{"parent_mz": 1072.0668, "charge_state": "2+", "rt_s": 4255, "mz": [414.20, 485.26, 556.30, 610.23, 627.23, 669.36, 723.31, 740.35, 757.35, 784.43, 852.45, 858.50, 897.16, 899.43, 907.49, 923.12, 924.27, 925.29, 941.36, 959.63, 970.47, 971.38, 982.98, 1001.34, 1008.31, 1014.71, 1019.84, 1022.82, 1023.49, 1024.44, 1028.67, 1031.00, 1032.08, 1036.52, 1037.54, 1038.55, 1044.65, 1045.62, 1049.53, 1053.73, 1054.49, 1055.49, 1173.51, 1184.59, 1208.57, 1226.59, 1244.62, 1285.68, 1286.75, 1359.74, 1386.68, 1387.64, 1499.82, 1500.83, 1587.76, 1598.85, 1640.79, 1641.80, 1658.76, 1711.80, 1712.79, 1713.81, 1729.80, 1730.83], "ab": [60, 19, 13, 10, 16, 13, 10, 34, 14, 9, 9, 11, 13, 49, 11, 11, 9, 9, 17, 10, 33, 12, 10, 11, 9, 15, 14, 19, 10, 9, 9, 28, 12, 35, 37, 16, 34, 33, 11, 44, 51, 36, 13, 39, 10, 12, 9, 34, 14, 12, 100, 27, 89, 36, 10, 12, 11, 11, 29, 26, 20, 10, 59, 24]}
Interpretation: ANSASNVITTITADDLAAPGLK (firm, 99%)
Calculated mass: 2142.1168 Da | Precursor mass error: +1.0 ppm | Intensity explained: 66% | Bonds covered: 13 of 21 | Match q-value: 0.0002 | Neutral mass: 2142.119 Da | Order not fixed by the main ion series: N2-N6, I11-T12, P19-K22
Fragment annotation: 414.20 -> y4 | 485.26 -> y5 | 556.30 -> y6 | 627.23 -> b7-NH3 | 669.36 -> y7 | 740.35 -> b8-NH3 | 757.35 -> b8 | 784.43 -> y8 | 858.50 -> b9 | 899.43 -> y9 | 941.36 -> b10-H2O | 970.47 -> y10 | 971.38 -> y10 isotope | 1036.52 -> y21^2+ | 1054.49 -> b11-H2O or y11-NH3 | 1173.51 -> b12 | 1184.59 -> y12 | 1226.59 -> b13-H2O | 1244.62 -> b13 | 1285.68 -> y13 | 1286.75 -> y13 isotope | 1359.74 -> b14 | 1386.68 -> y14 | 1387.64 -> y14 isotope | 1499.82 -> y15 | 1500.83 -> y15 isotope | 1587.76 -> b16 | 1598.85 -> y16 | 1640.79 -> b17-H2O | 1641.80 -> b17-H2O isotope | 1658.76 -> b17 | 1711.80 -> b18-H2O | 1729.80 -> b18 | 1730.83 -> b18 isotope

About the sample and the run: The digest was prepared with trypsin. Fragmentation = CID. Fragment tolerance: 0.5 m/z.